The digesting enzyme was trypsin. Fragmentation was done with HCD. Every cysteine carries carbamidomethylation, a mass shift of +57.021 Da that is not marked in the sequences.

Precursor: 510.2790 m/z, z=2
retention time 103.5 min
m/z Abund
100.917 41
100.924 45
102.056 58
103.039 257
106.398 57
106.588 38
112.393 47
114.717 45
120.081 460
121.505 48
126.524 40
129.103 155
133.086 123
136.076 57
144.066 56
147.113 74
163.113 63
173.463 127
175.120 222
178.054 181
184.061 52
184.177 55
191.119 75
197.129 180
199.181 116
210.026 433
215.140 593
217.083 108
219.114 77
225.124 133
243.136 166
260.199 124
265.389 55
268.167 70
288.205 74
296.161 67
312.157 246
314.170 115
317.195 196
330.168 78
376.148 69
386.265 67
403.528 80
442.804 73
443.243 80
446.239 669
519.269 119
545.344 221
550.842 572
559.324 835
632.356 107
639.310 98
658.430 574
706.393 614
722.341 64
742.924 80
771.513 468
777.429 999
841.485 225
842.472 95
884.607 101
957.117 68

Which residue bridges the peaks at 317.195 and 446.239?
Difference 129.044, in line with glutamate (E) (residue mass 129.043).

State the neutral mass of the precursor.
1018.543 Da, calculated as (m/z − 1.00728) × 2.

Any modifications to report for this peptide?
No.

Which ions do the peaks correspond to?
[(175.120, "y1 +R"), (317.195, "y3 +AA"), (446.239, "y4 +E"), (559.324, "y5 +L"), (706.393, "y6 +F"), (777.429, "y7 +A"), (243.136, "b2 +EL"), (314.170, "b3 +A"), (225.124, "b2-H2O"), (296.161, "b3-H2O"), (102.056, "a1"), (215.140, "a2"), (191.119, "int(AF-CO)"), (219.114, "int(AF)"), (120.081, "Imm-F")]

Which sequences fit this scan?
ELAFLEAAR [0.99]

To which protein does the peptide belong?
Ethanolamine-phosphate cytidylyltransferase (PCYT2, Q99447), residues 367 to 375.